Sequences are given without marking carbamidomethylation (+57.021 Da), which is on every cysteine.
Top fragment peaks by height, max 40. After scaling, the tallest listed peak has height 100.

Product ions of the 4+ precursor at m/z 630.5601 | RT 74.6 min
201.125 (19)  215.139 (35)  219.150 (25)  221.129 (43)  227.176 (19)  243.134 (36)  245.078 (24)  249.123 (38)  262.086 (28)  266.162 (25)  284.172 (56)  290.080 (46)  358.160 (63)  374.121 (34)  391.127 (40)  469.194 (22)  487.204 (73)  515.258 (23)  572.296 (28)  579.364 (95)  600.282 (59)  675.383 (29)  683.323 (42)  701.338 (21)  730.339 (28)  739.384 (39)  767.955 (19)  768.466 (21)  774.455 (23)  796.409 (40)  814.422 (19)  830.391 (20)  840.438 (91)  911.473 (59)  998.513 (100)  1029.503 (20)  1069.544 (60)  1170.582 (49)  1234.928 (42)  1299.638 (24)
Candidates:
1. IEDELITFVCETASATCPVVHK (high)
Theoretical neutral mass: 2518.2084 Da | Precursor error: +1.2 ppm | Source protein: Collagen alpha-1(XIV) chain (COL14A1, Q05707) | Neutral mass: 2518.211 Da
Peak labels: 215.139 (a2), 221.129 (int. TF-CO), 227.176 (int. LI), 243.134 (b2), 245.078 (int. ED), 249.123 (int. TF), 262.086 (int. TC), 266.162 (y2-H2O), 284.172 (y2), 290.080 (int. CE), 358.160 (b3), 374.121 (int. EDE), 391.127 (int. CET), 469.194 (b4-H2O), 487.204 (b4), 572.296 (a5), 579.364 (y5), 600.282 (b5), 730.339 (y13^2), 739.384 (y6), 796.409 (b7-H2O), 814.422 (b7), 840.438 (y7), 911.473 (y8), 998.513 (y9), 1069.544 (y10), 1170.582 (y11), 1299.638 (y12)

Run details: Source organism: Homo sapiens. The sample: material: dermis (de-epithelialized skin); extract: 0.5 M sodium chloride (loosely bound ECM fraction). Digestion of the proteins employed trypsin. Instrument used: Q Exactive.